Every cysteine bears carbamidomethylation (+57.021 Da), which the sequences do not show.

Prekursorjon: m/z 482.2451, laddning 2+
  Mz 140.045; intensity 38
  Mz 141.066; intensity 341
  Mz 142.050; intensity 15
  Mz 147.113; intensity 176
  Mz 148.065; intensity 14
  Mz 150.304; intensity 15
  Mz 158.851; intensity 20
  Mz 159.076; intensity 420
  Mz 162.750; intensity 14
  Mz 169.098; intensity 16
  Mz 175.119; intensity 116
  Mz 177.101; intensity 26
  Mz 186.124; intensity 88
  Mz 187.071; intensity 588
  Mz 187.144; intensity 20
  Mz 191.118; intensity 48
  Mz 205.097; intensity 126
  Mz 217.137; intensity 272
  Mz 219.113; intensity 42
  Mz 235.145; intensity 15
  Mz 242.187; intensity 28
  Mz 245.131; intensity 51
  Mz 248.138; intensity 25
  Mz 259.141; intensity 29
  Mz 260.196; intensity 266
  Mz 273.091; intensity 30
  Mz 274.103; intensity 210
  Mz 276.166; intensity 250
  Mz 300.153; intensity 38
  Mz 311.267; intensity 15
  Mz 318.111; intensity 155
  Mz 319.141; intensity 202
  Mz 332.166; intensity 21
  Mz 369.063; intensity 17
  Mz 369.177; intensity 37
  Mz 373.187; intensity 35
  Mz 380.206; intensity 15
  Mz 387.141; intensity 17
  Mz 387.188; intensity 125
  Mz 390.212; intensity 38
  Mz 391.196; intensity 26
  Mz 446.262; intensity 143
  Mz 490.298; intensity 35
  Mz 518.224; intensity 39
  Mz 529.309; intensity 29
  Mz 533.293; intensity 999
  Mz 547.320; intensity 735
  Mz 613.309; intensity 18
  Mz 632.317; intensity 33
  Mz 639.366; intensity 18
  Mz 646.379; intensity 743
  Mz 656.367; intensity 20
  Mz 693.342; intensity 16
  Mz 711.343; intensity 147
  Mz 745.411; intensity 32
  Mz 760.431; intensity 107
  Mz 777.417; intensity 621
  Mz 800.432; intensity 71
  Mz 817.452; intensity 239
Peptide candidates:
#1 GEMLSGELK	0.99
Mods: none; Calculated monoisotopic mass: 962.4743 Da; Precursor mass error: +1.4 ppm; Share of listed intensity explained: 61%; Bonds covered: 6 of 8; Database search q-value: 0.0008; From protein: Tryptophan--tRNA ligase, cytoplasmic (wars-1, G5EDY2); Protein's organism: Caenorhabditis elegans; Measured neutral mass: 962.476 Da
Assigned peaks: {"y1": 147.113, "a2": 159.076, "b2": 187.071, "internal ML-CO": 217.137, "y2-H2O": 242.187, "internal ML": 245.131, "y2": 260.196, "internal SGE": 274.103, "internal GEL": 300.153, "b3": 318.111, "internal MLS": 332.166, "y7-H2O²⁺": 380.206, "internal LSGE": 387.188, "y4": 446.262, "b5": 518.224, "y5": 533.293, "y6": 646.379, "y7": 777.417}

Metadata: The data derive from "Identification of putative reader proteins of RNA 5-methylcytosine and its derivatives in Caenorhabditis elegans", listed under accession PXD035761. This one is from Caenorhabditis elegans. Recorded for this sample: material: whole worm lysate, RNA bait pulldown; time: gravid adult; medium: NGM plates with E. coli HB101. Digestion of the proteins employed trypsin. Measured on Q Exactive. Fragments with a clear isotope pattern were recalculated as singly charged ions.